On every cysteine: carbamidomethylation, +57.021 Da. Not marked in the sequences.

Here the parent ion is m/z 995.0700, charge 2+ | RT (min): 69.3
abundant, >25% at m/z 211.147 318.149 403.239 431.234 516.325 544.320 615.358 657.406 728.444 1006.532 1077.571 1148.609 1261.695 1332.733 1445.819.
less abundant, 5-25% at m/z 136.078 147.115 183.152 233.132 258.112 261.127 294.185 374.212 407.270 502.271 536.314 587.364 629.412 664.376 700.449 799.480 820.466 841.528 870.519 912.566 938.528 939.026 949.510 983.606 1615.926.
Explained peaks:
immonium Y	136.078
y(1)	147.115
a(2)	183.152
b(2)	211.147
int. PY-CO	233.132
int. QE	258.112
int. PY	261.127
y(2)	294.185
int. PYG	318.149
b(3)	374.212
a(4)	403.239
y(3)	407.270
b(4)	431.234
a(5)	516.325
y(4)	536.314
b(5)	544.320
int. PYGIIA	615.358
a(6)	629.412
b(6)	657.406
y(5)	664.376
a(7)	700.449
b(7)	728.444
y(7)	820.466
b(8)	841.528
b(9)	912.566
y(18)++	938.528
y(18)++ iso1	939.026
y(8)	949.510
b(10)	983.606
y(9)	1006.532
y(10)	1077.571
y(11)	1148.609
y(12)	1261.695
y(13)	1332.733
y(14)	1445.819
y(16)	1615.926
Assignment: IPYGIIAIAAGEGVQELFK
P(correct): 99%
Modified residues: none
Chemical formula: C94H149N21O26
Calculated monoisotopic mass: 1988.0983 Da
Matched intensity: 96%
Bond coverage: 17 of 18
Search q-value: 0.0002
Protein's organism: Carnobacterium maltaromaticum
Residues the ladder does not order: G13-V14

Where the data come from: Sample details: material: bacterial cells; medium: meat simulation medium; time: exponential growth phase. The enzyme used for digestion was trypsin. Fragment spectra were generated by HCD and measured on Q Exactive HF-X.